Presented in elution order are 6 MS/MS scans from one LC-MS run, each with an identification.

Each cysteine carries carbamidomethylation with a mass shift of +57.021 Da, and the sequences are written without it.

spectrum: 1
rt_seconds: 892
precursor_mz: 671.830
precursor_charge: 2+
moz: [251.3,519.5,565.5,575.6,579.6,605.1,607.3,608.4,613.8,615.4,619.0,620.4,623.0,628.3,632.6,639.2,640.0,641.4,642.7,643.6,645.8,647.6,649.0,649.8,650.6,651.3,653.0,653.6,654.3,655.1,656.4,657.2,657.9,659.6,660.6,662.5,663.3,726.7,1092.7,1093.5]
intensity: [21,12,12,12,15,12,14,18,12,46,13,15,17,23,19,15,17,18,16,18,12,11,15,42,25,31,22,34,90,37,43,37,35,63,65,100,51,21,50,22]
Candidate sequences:
1) IHGCTAQLSAER, probability 0.90
Bonds covered: 3 of 11; Measured neutral mass: 1341.645 Da
Interpreted peaks: {"251.3": "b2", "575.6": "y5", "615.4": "y11^2", "662.5": "prec-H2O^2", "1092.7": "y10"}

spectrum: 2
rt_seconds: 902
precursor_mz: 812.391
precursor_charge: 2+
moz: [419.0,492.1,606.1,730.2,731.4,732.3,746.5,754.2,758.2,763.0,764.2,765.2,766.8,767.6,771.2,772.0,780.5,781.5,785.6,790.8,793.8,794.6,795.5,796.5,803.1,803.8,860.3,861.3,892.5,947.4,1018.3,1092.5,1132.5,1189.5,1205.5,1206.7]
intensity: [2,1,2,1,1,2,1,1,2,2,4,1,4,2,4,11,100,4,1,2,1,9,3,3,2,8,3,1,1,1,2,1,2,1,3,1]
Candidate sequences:
1) M(ox)RDLSLQSANGSNSK, probability 0.90
Bonds covered: 7 of 14; Measured neutral mass: 1622.767 Da
Interpreted peaks: {"419.0": "b3", "492.1": "y5", "606.1": "y6", "732.3": "b6", "764.2": "y8", "765.2": "y8 13C", "803.1": "prec-H2O^2", "860.3": "b7", "861.3": "b7 13C", "947.4": "b8", "1189.5": "b11", "1205.5": "y12"}

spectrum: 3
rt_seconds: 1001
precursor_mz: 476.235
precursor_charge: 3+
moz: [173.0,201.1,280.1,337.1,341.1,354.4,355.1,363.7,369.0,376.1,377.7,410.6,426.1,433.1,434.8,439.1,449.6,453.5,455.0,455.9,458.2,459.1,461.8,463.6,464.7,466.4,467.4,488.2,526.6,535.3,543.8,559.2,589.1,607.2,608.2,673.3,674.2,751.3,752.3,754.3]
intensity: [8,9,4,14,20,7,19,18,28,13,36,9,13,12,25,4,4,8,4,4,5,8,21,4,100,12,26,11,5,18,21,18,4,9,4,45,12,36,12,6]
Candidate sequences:
1) NHALNGFNAM(ox)PPK, probability 0.99
Bonds covered: 6 of 12; Measured neutral mass: 1425.683 Da
Interpreted peaks: {"280.1": "y5^2", "337.1": "y6^2", "341.1": "y3", "377.7": "b7^2", "410.6": "y7^2", "434.8": "b8^2", "439.1": "y8^2", "488.2": "y4", "543.8": "b10^2", "559.2": "y5", "607.2": "b6", "608.2": "b6 13C", "673.3": "y6", "674.2": "y6 13C", "754.3": "b7"}

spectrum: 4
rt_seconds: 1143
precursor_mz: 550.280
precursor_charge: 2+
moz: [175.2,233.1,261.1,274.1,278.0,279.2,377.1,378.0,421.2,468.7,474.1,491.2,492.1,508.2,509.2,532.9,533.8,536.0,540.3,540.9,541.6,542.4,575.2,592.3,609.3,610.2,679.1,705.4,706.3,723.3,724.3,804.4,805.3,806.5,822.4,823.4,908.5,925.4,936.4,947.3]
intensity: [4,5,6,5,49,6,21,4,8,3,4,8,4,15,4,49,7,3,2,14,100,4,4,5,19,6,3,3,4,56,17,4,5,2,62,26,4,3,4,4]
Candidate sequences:
1) YNVNTSFVR, probability 0.99
Bonds covered: 8 of 8; Measured neutral mass: 1098.545 Da
Interpreted peaks: {"261.1": "b2-NH3", "274.1": "y2", "278.0": "b2", "377.1": "b3", "378.0": "b3 13C", "421.2": "y3", "468.7": "y8^2", "474.1": "b4-NH3", "491.2": "b4", "508.2": "y4", "509.2": "y4 13C", "541.6": "prec-H2O^2", "575.2": "b5-NH3", "609.3": "y5", "610.2": "y5 13C", "679.1": "b6", "705.4": "y6-H2O", "706.3": "y6-NH3", "723.3": "y6", "724.3": "y6 13C", "804.4": "y7-H2O", "805.3": "y7-NH3", "806.5": "y7-NH3 13C", "822.4": "y7", "823.4": "y7 13C", "908.5": "b8-NH3", "925.4": "b8", "936.4": "y8"}

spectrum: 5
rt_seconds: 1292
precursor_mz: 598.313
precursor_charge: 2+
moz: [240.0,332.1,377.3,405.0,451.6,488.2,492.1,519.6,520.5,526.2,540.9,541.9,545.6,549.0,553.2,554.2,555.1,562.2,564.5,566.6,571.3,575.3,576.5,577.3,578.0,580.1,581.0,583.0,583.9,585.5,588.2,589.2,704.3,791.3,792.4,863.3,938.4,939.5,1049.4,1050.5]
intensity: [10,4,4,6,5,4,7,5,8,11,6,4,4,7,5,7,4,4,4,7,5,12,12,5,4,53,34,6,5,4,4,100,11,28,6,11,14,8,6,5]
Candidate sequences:
1) GSLFSTDELVK, probability 0.99
Bonds covered: 6 of 10; Measured neutral mass: 1194.611 Da
Interpreted peaks: {"240.0": "b3-H2O", "377.3": "a4", "405.0": "b4", "488.2": "y4", "492.1": "b5", "526.2": "y9^2", "575.3": "b6-H2O", "589.2": "prec-H2O^2", "704.3": "y6", "791.3": "y7", "792.4": "y7 13C", "938.4": "y8", "939.5": "y8 13C", "1049.4": "b10", "1050.5": "b10 13C"}

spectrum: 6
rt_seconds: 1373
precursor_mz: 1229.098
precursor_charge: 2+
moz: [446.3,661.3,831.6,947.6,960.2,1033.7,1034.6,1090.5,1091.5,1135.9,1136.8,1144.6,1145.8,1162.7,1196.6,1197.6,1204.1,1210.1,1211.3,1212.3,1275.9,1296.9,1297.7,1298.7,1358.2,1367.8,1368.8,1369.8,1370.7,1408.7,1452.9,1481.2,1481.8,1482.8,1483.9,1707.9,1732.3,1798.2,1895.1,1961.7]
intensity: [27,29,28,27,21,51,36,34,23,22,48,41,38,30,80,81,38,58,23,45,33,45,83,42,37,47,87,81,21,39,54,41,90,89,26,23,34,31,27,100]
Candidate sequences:
1) IDFDENGSVLATYSNGINTTLGR, probability 0.90
Bonds covered: 6 of 22; Measured neutral mass: 2456.181 Da
Interpreted peaks: {"446.3": "y4", "661.3": "y6", "831.6": "y8", "1090.5": "b10", "1091.5": "b10 13C", "1296.9": "y12", "1367.8": "y13", "1481.2": "y14"}

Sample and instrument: Taxon: Vibrio cholerae. Pooled culture supernatants (20 µg protein) run on 10% Bis-Tris gel, cut into ten segments, reduced, alkylated, trypsin-digested; nanoLC-MS/MS on NanoAcquity with LTQ Orbitrap Velos, data-dependent top-15 acquisition. Sample details: strain: N16961 (El Tor O1); material: culture supernatant; genotype: wild type; medium: LB broth; fraction: gel segment 10. Protein digestion was performed with trypsin. Instrument used: LTQ Orbitrap Velos. Expect fragment mass errors of up to 0.5 m/z.